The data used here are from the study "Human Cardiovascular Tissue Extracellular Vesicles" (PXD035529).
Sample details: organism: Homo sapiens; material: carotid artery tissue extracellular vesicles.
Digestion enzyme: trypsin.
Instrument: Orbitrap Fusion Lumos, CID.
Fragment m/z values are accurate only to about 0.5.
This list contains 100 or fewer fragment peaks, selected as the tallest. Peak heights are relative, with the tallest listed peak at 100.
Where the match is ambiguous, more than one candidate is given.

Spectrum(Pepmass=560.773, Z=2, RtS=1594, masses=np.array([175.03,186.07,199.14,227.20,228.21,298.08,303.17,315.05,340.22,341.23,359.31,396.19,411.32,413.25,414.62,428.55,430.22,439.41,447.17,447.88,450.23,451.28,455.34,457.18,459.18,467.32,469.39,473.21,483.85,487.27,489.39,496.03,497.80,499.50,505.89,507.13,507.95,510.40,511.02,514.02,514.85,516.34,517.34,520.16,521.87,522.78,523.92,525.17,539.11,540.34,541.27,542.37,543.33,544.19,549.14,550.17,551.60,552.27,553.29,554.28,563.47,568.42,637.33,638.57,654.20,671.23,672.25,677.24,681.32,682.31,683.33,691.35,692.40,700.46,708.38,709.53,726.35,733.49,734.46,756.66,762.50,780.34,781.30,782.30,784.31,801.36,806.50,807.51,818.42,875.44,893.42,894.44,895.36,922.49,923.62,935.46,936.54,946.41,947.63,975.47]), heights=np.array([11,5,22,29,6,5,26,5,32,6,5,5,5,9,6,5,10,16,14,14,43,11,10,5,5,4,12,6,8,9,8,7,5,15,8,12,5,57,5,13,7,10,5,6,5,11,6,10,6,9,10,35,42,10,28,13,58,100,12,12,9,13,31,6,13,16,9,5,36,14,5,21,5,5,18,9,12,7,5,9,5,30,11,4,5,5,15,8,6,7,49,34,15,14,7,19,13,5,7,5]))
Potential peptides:
1. ANEDQLFQR: 99%
Modifications: none | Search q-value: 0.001 | From protein: Calcium homeostasis modulator protein 2 (CALHM2, Q9HA72)
Annotation: y_1 at 175.03, b_2 at 186.07, b_3-17 at 298.08, y_2 at 303.17, b_3 at 315.05, b_4 at 430.22, y_3 at 450.23, y_3+i at 451.28, b_5-17 at 541.27, p-18(2+) at 551.60, y_4 at 563.47, b_6-17 at 654.20, b_6 at 671.23, b_6+i at 672.25, y_5 at 691.35, y_5+i at 692.40, b_7-17 at 801.36, y_6 at 806.50, y_6+i at 807.51, b_7 at 818.42, y_7 at 935.46, y_7+i at 936.54, b_8 at 946.41